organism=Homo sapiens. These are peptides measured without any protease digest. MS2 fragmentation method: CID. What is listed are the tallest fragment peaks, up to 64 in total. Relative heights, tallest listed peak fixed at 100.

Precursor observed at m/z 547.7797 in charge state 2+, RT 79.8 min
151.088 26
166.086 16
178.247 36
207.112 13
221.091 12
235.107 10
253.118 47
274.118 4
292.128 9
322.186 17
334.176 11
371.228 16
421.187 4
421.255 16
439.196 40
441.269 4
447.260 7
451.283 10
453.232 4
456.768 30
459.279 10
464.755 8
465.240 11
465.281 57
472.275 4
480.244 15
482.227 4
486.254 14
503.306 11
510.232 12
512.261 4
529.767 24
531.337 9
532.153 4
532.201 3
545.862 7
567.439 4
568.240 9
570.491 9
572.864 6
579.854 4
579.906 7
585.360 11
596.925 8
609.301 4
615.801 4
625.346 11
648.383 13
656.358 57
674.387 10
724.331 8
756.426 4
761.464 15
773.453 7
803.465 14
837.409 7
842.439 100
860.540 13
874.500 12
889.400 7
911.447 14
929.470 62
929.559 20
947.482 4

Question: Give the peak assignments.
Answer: y1 166.09 | y2 253.12 | y3 439.20 | y5 609.30 | y6 724.33 | y7 837.41 | b3 371.23 | b4 486.25 | b6 656.36 | b7 842.44 | b8 929.47 | b8 2+ 465.24 | y2-H2O 235.11 | y3-H2O 421.19 | int. WS 274.12

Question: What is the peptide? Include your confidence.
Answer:
- KELDGLWSF - 0.99
Likely co-fragmented peptide: AYVLNIVRF [z=2] - y2 322.19 | b3 334.18 | y3 421.26 | b4 447.26 | y5 648.38 | b6 674.39 | y6 761.46 | b7 773.45 | b8 929.56